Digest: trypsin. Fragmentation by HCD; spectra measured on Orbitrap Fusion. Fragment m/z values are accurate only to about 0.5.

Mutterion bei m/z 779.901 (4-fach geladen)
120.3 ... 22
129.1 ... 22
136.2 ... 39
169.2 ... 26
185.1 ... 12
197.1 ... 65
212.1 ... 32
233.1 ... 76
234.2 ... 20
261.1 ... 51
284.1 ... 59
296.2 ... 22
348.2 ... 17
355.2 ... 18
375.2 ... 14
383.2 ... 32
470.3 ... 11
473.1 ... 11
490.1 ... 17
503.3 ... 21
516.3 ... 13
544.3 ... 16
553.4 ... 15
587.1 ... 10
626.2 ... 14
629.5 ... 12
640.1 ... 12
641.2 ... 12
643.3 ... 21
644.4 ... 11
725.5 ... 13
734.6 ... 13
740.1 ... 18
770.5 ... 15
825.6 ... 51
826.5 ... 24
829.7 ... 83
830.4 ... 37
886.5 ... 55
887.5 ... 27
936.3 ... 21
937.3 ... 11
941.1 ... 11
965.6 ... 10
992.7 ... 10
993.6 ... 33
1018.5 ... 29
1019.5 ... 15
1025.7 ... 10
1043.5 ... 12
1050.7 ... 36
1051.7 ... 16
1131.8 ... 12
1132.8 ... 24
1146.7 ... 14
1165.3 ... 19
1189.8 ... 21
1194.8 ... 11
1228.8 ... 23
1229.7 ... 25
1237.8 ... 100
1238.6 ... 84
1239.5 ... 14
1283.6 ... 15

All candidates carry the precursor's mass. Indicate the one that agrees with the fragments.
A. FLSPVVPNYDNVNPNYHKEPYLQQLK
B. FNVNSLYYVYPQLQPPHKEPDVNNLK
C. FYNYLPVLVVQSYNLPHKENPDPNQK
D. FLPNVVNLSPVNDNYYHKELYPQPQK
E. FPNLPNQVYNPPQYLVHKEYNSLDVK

FLSPVVPNYDNVNPNYHKEPYLQQLK, choice A.

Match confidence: 99%
Fragment ions:
129.1  y1-H2O+
136.2  imm Y
233.1  a2+
261.1  b2+
348.2  b3+
516.3  y4+
544.3  b5+
553.4  y13+++
629.5  y5+
643.3  b6+
644.4  b6+ 13C
825.6  y20+++
829.7  y13++
886.5  y14++
936.3  y15++
1018.5  y8+
1019.5  y8+ 13C
1050.7  y17++
1146.7  y9+
1237.8  y20++
1283.6  y10+